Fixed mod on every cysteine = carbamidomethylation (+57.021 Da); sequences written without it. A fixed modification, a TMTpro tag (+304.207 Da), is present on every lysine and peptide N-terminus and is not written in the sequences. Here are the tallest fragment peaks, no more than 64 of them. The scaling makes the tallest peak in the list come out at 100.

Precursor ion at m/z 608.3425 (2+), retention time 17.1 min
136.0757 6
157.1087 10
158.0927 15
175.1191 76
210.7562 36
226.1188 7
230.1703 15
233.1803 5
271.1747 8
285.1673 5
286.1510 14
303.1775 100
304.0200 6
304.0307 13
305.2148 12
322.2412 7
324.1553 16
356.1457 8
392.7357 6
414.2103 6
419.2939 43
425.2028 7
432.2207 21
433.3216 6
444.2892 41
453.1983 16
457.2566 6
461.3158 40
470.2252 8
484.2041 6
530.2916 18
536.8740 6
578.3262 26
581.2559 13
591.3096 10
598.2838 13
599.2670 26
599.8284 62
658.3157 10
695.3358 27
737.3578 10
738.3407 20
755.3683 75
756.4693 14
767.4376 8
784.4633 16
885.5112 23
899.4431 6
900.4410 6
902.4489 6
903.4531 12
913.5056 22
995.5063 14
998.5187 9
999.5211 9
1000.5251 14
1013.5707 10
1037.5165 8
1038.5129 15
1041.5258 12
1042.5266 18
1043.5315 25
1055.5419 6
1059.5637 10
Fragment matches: y1-H2O 157.1087, y1-NH3 158.0927, y1 175.1191, y2-H2O 285.1673, y2-NH3 286.1510, y2 303.1775, intact tag 305.2148, PPE internal 324.1553, PEE internal 356.1457, b4++ 392.7357, y3-H2O 414.2103, y3 432.2207, a1 433.3216, PPEE internal 453.1983, b5++ 457.2566, b1 461.3158, PEEQ internal 484.2041, PPEEQ internal 581.2559, parent-NH3++ 599.8284, y5 658.3157, y6-H2O 737.3578, y6-NH3 738.3407, y6 755.3683, a4 756.4693, b4-NH3 767.4376, b4 784.4633, a5 885.5112, b5 913.5056
Putative IDs:
* RPPEEQR, 98%
PTMs: only the fixed ones
Elemental formula: C45[13C]7H87N15[15N]2O16
Precursor error: +1.0 ppm
Matched intensity: 56%
Observed mass: 1214.670 Da
Stretches of unproven order: P3-E4

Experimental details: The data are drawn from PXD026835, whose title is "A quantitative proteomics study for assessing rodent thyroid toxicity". Species of origin: Rattus norvegicus. Sample details: strain: Wistar (RjHan:WI), male; material: liver; fraction: 2. The proteins had been digested by trypsin. Instrument: Q Exactive HF, HCD.